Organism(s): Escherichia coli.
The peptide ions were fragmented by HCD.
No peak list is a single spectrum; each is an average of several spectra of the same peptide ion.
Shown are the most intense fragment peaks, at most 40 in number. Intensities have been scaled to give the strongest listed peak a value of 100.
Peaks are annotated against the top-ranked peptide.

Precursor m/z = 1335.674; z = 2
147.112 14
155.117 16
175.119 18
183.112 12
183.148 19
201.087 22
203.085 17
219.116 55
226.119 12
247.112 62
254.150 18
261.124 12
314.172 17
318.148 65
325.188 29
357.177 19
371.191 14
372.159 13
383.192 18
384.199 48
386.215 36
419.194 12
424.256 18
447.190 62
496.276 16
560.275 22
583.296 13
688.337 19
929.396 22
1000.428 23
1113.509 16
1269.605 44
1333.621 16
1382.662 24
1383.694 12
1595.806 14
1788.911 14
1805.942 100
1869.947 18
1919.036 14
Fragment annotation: 175.119 y1 +R, 386.215 y4 +PGG, 1333.621 y13, 1869.947 y18, 247.112 b2 +M(ox)V, 318.148 b3 +A, 447.190 b4 +E, 560.275 b5 +L, 688.337 b6 +Q, 583.296 y6-CH4SO, 929.396 y9-CH4SO, 1000.428 y10-CH4SO, 1113.509 y11-CH4SO, 1269.605 y13-CH4SO, 1595.806 y16-CH4SO, 1805.942 y18-CH4SO, 1919.036 y19-CH4SO, 183.112 b2-CH4SO, 254.150 b3-CH4SO, 383.192 b4-CH4SO, 496.276 b5-CH4SO, 219.116 a2, 419.194 a4, 314.172 int(AEL), 325.188 int(PIN), 371.191 int(ELQ), 424.256 int(PINV)
Candidate peptides: {"M(ox)VAELQLPINVIGVLAGC(cam)ENM(ox)PGGR": "high"}
Modifications: oxidation on M1, carbamidomethylation on C18 and oxidation on M21
Calculated mass: 2669.3339 Da
Explained intensity: 76%
Protein: Cytosol aminopeptidase (pepA, P68767)
Protein positions: 306-330
Stretches of unproven order: M1-V2, P8-I12, G13-M21, P22-G24